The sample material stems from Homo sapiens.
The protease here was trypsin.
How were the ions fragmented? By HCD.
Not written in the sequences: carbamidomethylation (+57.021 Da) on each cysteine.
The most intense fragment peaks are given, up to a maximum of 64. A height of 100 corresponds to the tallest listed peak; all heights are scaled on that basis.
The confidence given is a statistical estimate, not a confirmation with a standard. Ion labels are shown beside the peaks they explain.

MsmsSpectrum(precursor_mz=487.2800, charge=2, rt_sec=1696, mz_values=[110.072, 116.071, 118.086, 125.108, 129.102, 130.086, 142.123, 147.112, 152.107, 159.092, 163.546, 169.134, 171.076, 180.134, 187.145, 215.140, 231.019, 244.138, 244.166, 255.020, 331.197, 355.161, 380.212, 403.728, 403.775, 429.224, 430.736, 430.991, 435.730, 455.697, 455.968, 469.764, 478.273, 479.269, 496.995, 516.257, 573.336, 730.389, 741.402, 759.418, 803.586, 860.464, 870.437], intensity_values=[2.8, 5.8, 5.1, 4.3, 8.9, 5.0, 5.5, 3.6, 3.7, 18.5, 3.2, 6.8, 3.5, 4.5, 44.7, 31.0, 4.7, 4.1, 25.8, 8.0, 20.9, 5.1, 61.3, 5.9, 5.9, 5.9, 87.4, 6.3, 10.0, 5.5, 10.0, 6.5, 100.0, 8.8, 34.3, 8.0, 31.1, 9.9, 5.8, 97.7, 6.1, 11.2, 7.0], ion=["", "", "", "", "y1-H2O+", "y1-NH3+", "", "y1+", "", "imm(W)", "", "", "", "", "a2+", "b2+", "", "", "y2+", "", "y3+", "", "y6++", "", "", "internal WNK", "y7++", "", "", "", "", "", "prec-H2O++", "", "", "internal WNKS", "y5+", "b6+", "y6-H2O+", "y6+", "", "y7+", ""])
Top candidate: LTWNKSPK
ID confidence: confident
Calculated monoisotopic mass: 972.5393 Da; Share of listed intensity explained: 77%; Bonds covered: 6 of 7; Protein match: NAD kinase (NADK, O95544); Residues: 98-105; Protein's organism: Homo sapiens; Measured neutral mass: 972.545 Da; Order not shown by the fragments: N4-K5